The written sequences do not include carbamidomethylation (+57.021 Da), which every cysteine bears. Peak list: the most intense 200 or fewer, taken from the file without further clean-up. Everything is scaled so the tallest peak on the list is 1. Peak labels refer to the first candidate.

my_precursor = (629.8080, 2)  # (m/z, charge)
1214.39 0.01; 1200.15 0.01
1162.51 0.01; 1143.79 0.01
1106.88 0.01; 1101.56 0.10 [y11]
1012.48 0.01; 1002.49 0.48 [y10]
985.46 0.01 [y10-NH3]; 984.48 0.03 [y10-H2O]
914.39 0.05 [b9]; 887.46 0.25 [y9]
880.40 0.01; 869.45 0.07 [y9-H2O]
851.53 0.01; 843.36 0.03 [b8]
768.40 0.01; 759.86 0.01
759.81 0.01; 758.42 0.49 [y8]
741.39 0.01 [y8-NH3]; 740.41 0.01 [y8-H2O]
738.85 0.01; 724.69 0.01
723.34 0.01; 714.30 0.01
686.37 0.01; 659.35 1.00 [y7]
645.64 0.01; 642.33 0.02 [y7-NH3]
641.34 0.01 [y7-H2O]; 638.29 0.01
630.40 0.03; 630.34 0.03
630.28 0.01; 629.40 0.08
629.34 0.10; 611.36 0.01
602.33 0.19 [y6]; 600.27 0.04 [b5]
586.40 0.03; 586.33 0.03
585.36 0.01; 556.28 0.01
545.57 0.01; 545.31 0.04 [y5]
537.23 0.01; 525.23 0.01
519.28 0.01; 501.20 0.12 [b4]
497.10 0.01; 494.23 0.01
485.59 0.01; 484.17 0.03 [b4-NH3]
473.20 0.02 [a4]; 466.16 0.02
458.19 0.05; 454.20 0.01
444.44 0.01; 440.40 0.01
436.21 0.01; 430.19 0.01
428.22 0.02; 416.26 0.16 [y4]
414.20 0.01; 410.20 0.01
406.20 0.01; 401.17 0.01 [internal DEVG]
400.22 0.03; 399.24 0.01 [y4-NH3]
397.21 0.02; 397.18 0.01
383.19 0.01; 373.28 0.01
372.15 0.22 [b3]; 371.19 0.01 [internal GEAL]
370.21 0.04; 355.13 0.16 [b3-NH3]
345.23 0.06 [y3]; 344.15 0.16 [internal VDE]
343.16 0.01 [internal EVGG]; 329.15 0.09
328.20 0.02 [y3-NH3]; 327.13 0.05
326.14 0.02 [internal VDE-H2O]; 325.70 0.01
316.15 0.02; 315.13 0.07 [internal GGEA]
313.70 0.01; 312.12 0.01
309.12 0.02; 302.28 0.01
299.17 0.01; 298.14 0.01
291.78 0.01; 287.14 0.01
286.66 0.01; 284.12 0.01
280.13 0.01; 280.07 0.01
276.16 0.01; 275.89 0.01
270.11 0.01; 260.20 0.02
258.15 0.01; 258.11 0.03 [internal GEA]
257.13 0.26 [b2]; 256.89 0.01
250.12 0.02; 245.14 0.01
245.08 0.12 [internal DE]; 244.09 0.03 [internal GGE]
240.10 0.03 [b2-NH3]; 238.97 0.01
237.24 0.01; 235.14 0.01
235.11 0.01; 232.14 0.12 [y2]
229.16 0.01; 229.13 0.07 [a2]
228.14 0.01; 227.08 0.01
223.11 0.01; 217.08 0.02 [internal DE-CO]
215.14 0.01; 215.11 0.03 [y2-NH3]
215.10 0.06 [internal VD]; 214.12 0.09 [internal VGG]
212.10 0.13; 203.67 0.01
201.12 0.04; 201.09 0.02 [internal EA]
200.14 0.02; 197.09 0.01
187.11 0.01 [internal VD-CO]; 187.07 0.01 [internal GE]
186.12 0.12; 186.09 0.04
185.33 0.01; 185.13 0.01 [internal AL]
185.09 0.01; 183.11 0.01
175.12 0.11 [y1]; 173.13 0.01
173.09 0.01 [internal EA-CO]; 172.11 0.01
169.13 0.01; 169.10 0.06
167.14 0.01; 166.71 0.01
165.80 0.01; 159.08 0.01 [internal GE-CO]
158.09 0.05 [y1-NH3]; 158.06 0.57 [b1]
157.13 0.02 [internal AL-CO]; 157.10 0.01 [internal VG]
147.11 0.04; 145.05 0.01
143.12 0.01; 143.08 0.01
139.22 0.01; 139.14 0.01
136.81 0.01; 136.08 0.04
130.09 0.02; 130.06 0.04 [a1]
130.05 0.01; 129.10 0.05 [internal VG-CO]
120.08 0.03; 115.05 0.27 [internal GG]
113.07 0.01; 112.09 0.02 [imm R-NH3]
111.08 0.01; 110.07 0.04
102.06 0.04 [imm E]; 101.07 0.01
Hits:
#1 [Carbamyl]-NVDEVGGEALGR 0.99
Modified residues: carbamylation on the N-terminus; Matched intensity: 74%; Protein: Hemoglobin subunit beta (HBB, P68871); Location: 20-31; Species: Homo sapiens; Precursor neutral mass: 1257.601 Da; Order not shown by the fragments: none

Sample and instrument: The sample material stems from Homo sapiens. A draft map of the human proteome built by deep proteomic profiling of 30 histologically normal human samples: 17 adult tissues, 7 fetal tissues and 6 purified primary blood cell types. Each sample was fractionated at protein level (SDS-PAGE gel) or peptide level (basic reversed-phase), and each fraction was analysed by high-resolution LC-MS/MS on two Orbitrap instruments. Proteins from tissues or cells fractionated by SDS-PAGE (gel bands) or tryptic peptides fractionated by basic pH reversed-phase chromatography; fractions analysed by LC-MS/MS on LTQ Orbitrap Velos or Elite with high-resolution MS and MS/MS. Sample details: clinical group: histologically normal; time: adult; material: liver; extract: basic reversed-phase peptide fractionation; method: basic reversed-phase fractionation, LTQ Orbitrap Velos; fraction: 03. Acquired with HCD fragmentation.